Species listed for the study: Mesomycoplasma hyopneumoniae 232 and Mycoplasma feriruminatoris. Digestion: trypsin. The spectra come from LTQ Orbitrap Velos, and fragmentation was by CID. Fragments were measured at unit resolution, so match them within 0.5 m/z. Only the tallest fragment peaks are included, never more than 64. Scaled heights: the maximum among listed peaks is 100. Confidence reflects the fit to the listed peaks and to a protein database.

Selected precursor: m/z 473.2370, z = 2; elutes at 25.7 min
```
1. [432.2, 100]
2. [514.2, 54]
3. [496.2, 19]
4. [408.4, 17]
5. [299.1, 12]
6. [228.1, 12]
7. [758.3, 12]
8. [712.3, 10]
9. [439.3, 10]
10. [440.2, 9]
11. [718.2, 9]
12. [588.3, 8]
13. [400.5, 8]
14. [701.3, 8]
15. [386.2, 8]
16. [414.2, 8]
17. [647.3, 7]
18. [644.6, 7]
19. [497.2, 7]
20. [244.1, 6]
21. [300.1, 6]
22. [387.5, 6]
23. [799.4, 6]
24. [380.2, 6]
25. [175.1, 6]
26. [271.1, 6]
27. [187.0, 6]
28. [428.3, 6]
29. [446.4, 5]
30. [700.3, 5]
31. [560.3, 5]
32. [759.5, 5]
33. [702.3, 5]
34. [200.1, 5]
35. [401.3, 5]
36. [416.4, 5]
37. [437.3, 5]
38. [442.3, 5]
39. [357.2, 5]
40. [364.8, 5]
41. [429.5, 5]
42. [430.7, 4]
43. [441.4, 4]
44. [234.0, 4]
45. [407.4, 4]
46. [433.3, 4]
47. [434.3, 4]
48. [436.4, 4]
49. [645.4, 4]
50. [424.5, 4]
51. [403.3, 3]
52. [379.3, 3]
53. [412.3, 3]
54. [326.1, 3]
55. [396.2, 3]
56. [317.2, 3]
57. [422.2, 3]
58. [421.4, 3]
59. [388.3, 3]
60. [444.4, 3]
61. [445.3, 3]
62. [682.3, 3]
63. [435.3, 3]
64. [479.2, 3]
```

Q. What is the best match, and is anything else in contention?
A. NLASQPTSQ, very high

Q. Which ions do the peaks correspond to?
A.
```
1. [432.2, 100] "y4"
2. [514.2, 54] "b5"
3. [496.2, 19] "b5-H2O"
4. [408.4, 17] "?"
5. [299.1, 12] "b3"
6. [228.1, 12] "b2"
7. [758.3, 12] "?"
8. [712.3, 10] "b7"
9. [439.3, 10] "?"
10. [440.2, 9] "?"
11. [718.2, 9] "y7"
12. [588.3, 8] "?"
13. [400.5, 8] "?"
14. [701.3, 8] "y7-NH3"
15. [386.2, 8] "b4"
16. [414.2, 8] "y4-H2O"
17. [647.3, 7] "y6"
18. [644.6, 7] "?"
19. [497.2, 7] "?"
20. [244.1, 6] "?"
21. [300.1, 6] "?"
22. [387.5, 6] "?"
23. [799.4, 6] "b8"
24. [380.2, 6] "?"
25. [175.1, 6] "?"
26. [271.1, 6] "a3"
27. [187.0, 6] "?"
28. [428.3, 6] "?"
29. [446.4, 5] "?"
30. [700.3, 5] "y7-H2O"
31. [560.3, 5] "y5"
32. [759.5, 5] "?"
33. [702.3, 5] "?"
34. [200.1, 5] "a2"
35. [401.3, 5] "?"
36. [416.4, 5] "?"
37. [437.3, 5] "?"
38. [442.3, 5] "?"
39. [357.2, 5] "?"
40. [364.8, 5] "?"
41. [429.5, 5] "?"
42. [430.7, 4] "?"
43. [441.4, 4] "?"
44. [234.0, 4] "y2"
45. [407.4, 4] "?"
46. [433.3, 4] "y4 13C"
47. [434.3, 4] "?"
48. [436.4, 4] "?"
49. [645.4, 4] "?"
50. [424.5, 4] "?"
51. [403.3, 3] "?"
52. [379.3, 3] "?"
53. [412.3, 3] "?"
54. [326.1, 3] "?"
55. [396.2, 3] "?"
56. [317.2, 3] "?"
57. [422.2, 3] "?"
58. [421.4, 3] "?"
59. [388.3, 3] "?"
60. [444.4, 3] "?"
61. [445.3, 3] "?"
62. [682.3, 3] "?"
63. [435.3, 3] "?"
64. [479.2, 3] "?"
```